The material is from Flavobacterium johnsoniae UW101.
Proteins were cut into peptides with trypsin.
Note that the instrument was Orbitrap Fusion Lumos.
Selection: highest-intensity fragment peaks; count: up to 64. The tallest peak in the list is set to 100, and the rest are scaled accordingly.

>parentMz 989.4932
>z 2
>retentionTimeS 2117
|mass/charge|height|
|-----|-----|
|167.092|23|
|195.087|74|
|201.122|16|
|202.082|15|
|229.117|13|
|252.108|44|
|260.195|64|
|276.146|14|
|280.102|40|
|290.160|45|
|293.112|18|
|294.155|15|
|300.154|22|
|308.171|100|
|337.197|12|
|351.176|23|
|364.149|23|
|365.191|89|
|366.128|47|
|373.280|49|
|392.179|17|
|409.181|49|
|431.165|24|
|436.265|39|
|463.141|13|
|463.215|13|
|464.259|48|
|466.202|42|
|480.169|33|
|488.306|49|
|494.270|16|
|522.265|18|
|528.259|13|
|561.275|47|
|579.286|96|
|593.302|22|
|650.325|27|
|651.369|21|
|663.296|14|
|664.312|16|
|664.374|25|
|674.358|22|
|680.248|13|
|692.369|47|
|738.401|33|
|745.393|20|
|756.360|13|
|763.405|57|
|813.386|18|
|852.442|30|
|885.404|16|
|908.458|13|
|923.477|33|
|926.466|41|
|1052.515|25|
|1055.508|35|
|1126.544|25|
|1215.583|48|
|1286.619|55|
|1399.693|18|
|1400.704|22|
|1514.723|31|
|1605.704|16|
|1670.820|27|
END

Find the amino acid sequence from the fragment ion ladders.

At charge 2+, a precursor m/z of 989.4932 gives a neutral mass of 1976.972 Da.

The y ions, taken from the C-terminus, build up from water plus a proton (19.018):
y2 260.195: +241.177 = a mass that would fit K + L/I
y3 373.280: +113.085 = L/I
y4 488.306: +115.026 = D
y5 651.369: +163.063 = Y
y6 738.401: +87.032 = S
y7 852.442: +114.041 = N
y8 923.477: +71.035 = A
y9 1052.515: +129.038 = E
y10 1215.583: +163.068 = Y
y11 1286.619: +71.036 = A
y12 1399.693: +113.074 = L/I
y13 1514.723: +115.030 = D
y? 1670.820: +156.097 = a mass that would fit R, or G + V
End of the y ladder to MH+: 307.16 = unidentified residues

b series, N-terminal end first, starting from the mass of a proton (1.007):
b? 308.171: +307.164 = unidentified residues
b? 365.191: +57.020 = G
b? 464.259: +99.068 = V
b? 579.286: +115.027 = D
b? 692.369: +113.083 = L/I
b? 763.405: +71.036 = A
b? 926.466: +163.061 = Y
b? 1055.508: +129.042 = E
b? 1126.544: +71.036 = A
b? 1605.704: +479.160 = unidentified residues
Last b -> MH+ - H2O (whole peptide): 354.26 = unidentified residues

Sequence with mass gaps: {307.164}GVDLAYEANSYDL{241.177}. L is written for L/I.

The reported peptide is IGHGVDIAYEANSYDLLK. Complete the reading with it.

Gap 307.164 -> IGH (307.164)
Gap 241.177 -> LK (241.179)
Its calculated mass is 1976.984 Da, and the precursor gives 1976.972.

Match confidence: 0.99
Matched peaks:
260.20	y2
373.28	y3
488.31	y4
651.37	y5
738.40	y6
852.44	y7
923.48	y8
1052.52	y9
1215.58	y10
1286.62	y11
1399.69	y12
1514.72	y13
1670.82	y15
308.17	b3
365.19	b4
464.26	b5
579.29	b6
692.37	b7
763.41	b8
926.47	b9
1055.51	b10
528.26	b10++
1126.54	b11
664.31	b13++
1605.70	b15
290.16	b3-H2O
561.28	b6-H2O
674.36	b7-H2O
745.39	b8-H2O
908.46	b9-H2O
337.20	a4
436.27	a5
664.37	a7
167.09	int(GH-CO)
195.09	int(GH)
201.12	int(DI-CO)
202.08	int(NS)
229.12	int(DI)
252.11	int(GHG)
293.11	int(YE)
294.16	int(HGV)
300.15	int(DIA)
351.18	int(GHGV)
364.15	int(AYE)
366.13	int(SYD)
392.18	int(YDL)
409.18	int(HGVD)
463.22	int(DIAY)
480.17	int(NSYD)
1400.70	y12 iso1